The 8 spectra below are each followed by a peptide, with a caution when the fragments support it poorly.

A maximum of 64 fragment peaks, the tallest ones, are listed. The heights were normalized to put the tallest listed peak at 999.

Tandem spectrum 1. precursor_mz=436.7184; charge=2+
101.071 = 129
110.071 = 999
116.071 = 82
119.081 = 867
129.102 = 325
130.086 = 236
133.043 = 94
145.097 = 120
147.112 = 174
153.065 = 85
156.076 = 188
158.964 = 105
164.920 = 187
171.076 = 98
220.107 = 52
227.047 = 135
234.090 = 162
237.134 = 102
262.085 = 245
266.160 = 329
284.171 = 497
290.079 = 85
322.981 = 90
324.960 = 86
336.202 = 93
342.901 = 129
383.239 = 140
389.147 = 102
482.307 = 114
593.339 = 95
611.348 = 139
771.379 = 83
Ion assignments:
m/z 147.112: y1 +K
m/z 284.171: y2 +H
m/z 383.239: y3 +V
m/z 482.307: y4 +V
m/z 611.348: y5 +E
m/z 771.379: y6 +C[Carbamidomethyl]
m/z 262.085: b2 +TC[Carbamidomethyl]
m/z 129.102: y1-H2O
m/z 130.086: y1-NH3
m/z 266.160: y2-H2O
m/z 593.339: y5-H2O
m/z 234.090: a2
m/z 237.134: int VH
m/z 290.079: int C[Carbamidomethyl]E
m/z 336.202: int VVH
m/z 389.147: int C[Carbamidomethyl]EV
m/z 110.071: imm(H)
m/z 133.043: imm(C(cam))
Match: TC[Carbamidomethyl]EVVHK (99%)
Share of listed intensity explained: 63% | Observed mass: 871.422 Da | Residues whose order the peaks leave open: none

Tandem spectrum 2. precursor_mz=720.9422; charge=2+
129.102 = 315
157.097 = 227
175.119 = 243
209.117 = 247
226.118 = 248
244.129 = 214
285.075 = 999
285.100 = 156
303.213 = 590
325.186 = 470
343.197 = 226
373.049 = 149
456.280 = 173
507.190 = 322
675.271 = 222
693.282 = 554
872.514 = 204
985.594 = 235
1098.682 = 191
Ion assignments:
m/z 175.119: y1 +R
m/z 303.213: y2 +K
m/z 872.514: y7
m/z 985.594: y8 +I
m/z 1098.682: y9 +L
m/z 157.097: b1 +[Carbamyl]-I
m/z 244.129: b2 +S
m/z 343.197: b3 +V
m/z 456.280: b4 +L
m/z 226.118: b2-H2O
m/z 325.186: b3-H2O
m/z 129.102: a1
Match: [Carbamyl]-ISVLILDILDKR (85%)
Share of listed intensity explained: 56% | From protein: Pro-epidermal growth factor (Egf, P07522) | Residues: 203-214 | Observed mass: 1439.870 Da | Residues whose order the peaks leave open: L6-D10

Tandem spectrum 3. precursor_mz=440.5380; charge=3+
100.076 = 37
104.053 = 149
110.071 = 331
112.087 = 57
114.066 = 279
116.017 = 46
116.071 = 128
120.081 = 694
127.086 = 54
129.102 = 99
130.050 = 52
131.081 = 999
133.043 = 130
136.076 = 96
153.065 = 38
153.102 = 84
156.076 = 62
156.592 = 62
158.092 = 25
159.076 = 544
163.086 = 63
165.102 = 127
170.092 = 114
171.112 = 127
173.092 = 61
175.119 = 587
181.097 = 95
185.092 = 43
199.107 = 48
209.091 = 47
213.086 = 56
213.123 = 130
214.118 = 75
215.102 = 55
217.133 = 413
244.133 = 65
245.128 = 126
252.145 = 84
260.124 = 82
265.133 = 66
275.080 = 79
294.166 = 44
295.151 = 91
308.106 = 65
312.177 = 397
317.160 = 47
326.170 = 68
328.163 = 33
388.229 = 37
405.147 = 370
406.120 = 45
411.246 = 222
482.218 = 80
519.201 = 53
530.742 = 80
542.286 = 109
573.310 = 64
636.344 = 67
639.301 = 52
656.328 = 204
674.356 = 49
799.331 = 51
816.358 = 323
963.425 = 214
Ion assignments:
m/z 175.119: y1 +R
m/z 312.177: y2 +H
m/z 156.592: y2++
m/z 411.246: y3 +V
m/z 542.286: y4 +M
m/z 656.328: y5 +N
m/z 816.358: y6 +C[Carbamidomethyl]
m/z 963.425: y7 +F
m/z 482.218: y7++
m/z 530.742: y8++ +P
m/z 159.076: b2 +SA
m/z 260.124: b3 +T
m/z 158.092: y1-NH3
m/z 294.166: y2-H2O
m/z 295.151: y2-NH3
m/z 639.301: y5-NH3
m/z 799.331: y6-NH3
m/z 131.081: a2
m/z 171.112: int TP-CO
m/z 173.092: int AT
m/z 181.097: int TP-H2O
m/z 199.107: int TP
m/z 217.133: int PF-CO
m/z 245.128: int PF
m/z 275.080: int C[Carbamidomethyl]N
m/z 308.106: int FC[Carbamidomethyl]
m/z 406.120: int C[Carbamidomethyl]NM
m/z 519.201: int PFC[Carbamidomethyl]N
m/z 104.053: imm(M)
m/z 110.071: imm(H)
m/z 112.087: imm(R-NH3)
m/z 120.081: imm(F)
m/z 133.043: imm(C(cam))
Match: SATPFC[Carbamidomethyl]NMVHR (99%)
Share of listed intensity explained: 72% | Observed mass: 1318.592 Da | Residues whose order the peaks leave open: S1-A2

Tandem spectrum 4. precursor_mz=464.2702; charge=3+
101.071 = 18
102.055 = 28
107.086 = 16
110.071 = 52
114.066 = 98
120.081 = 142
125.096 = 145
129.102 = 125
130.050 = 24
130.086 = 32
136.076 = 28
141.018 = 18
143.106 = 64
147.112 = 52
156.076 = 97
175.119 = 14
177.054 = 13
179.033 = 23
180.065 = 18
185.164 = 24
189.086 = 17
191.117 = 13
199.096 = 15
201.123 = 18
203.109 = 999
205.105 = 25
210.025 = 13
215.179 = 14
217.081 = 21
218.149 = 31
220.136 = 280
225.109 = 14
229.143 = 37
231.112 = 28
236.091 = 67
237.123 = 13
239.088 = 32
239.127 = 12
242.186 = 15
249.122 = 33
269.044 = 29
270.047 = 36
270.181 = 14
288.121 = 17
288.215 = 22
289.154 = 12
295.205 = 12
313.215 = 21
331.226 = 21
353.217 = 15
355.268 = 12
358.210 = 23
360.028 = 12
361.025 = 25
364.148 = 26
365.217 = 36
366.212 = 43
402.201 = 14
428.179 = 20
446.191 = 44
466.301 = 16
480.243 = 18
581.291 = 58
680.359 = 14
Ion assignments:
m/z 147.112: y1 +K
m/z 218.149: y2 +A
m/z 365.217: y3 +F
m/z 480.243: y4 +D
m/z 581.291: y5 +T
m/z 680.359: y6 +V
m/z 242.186: b2 +IK
m/z 355.268: b3 +L
m/z 129.102: y1-H2O
m/z 130.086: y1-NH3
m/z 201.123: y2-NH3
m/z 101.071: imm(Q)
m/z 102.055: imm(E)
m/z 120.081: imm(F)
Match: IKLVQEVTDFAK (90%)
Share of listed intensity explained: 18% | From protein: Albumin (Alb, P02770) | Residues: 64-75 | Observed mass: 1389.789 Da | Residues whose order the peaks leave open: I1-K2, V4-E6

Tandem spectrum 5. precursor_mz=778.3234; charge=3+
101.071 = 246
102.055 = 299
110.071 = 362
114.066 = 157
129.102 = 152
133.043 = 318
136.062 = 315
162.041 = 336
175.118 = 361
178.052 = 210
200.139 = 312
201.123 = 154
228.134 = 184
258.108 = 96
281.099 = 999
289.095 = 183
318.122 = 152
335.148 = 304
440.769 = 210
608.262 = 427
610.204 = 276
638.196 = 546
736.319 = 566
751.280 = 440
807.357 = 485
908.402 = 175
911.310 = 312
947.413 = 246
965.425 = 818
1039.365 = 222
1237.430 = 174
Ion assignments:
m/z 175.118: y1 +R
m/z 335.148: y2 +C[Carbamidomethyl]
m/z 608.262: y4 +C[Carbamidomethyl]L
m/z 736.319: y5 +Q
m/z 807.357: y6 +A
m/z 908.402: y7 +T
m/z 965.425: y8 +G
m/z 638.196: b6
m/z 751.280: b7 +I
m/z 911.310: b8 +C[Carbamidomethyl]
m/z 1039.365: b9 +Q
m/z 318.122: y2-NH3
m/z 947.413: y8-H2O
m/z 1237.430: b11-H2O
m/z 610.204: a6
m/z 201.123: int SL
m/z 258.108: int QE
m/z 289.095: int C[Carbamidomethyl]Q
m/z 101.071: imm(Q)
m/z 102.055: imm(E)
m/z 110.071: imm(H)
m/z 133.043: imm(C(cam))
Match: N[Ammonia-loss]GGC[Carbamidomethyl]EHIC[Carbamidomethyl]QESLGTAQC[Carbamidomethyl]LC[Carbamidomethyl]R (70%)
Observed mass: 2331.948 Da

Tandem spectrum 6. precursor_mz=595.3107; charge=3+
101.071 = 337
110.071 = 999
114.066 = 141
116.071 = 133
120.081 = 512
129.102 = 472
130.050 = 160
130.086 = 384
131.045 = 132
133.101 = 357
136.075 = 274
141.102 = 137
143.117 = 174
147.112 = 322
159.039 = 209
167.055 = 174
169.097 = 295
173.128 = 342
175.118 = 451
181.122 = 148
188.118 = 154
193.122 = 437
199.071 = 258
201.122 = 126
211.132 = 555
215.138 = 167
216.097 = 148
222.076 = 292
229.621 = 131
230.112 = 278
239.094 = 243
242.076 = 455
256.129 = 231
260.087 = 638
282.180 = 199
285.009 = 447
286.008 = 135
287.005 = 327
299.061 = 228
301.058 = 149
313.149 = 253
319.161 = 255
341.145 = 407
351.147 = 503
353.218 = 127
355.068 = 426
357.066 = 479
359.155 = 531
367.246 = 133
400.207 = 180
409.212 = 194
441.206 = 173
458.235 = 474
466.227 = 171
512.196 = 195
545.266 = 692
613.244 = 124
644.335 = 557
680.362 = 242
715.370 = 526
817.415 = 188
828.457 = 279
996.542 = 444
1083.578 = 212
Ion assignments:
m/z 175.118: y1 +R
m/z 458.235: y4 +PGE
m/z 229.621: y4++
m/z 545.266: y5 +S
m/z 644.335: y6 +V
m/z 715.370: y7 +A
m/z 828.457: y8 +L
m/z 996.542: y10 +PA
m/z 1083.578: y11 +S
m/z 441.206: y4-NH3
m/z 201.122: a2
m/z 256.129: int SPA
m/z 282.180: int PAL
m/z 313.149: int QSP
m/z 353.218: int PALA
m/z 101.071: imm(Q)
Match: DIELTQSPALAVSPGER selected as M+1 (95%)
Share of listed intensity explained: 27% | From protein: Immunglobulin light chain variable region (F8SQR5) | Residues: 2-18 | Observed mass: 1782.910 Da (M+1 peak) | Residues whose order the peaks leave open: D1-Q6, P8-A9, P14-E16

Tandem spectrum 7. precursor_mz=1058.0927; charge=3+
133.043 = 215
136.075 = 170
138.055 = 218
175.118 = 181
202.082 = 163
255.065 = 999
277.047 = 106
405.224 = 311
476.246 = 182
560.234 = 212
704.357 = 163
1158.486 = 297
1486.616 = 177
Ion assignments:
m/z 175.118: y1 +R
m/z 476.246: y4 +SVD
m/z 704.357: y6 +VE
m/z 1158.486: y9 +C[Carbamidomethyl]MY
m/z 1486.616: y13
m/z 202.082: b2 +NS
m/z 560.234: int PPSYD
m/z 133.043: imm(C(cam))
m/z 136.075: imm(Y)
Match: NSNTGC[Carbamidomethyl]PPSYDGYC[Carbamidomethyl]LN[Deamidated]GGVC[Carbamidomethyl]MYVESVDR (55%)
Observed mass: 3171.256 Da

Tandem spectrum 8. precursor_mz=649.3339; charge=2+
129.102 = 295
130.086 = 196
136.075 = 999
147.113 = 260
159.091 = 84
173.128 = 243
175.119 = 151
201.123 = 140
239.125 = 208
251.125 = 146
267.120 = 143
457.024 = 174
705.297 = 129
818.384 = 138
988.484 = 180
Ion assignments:
m/z 147.113: y1 +K
m/z 705.297: b5
m/z 818.384: b6 +L
m/z 988.484: b8 +VA
m/z 129.102: y1-H2O
m/z 130.086: y1-NH3
m/z 136.075: imm(Y)
Match: C[Pyro-carbamidomethyl]RELYLVAYK (35%)
Observed mass: 1296.653 Da

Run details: The origin of the sample is Rattus norvegicus. Protease for the digest: trypsin.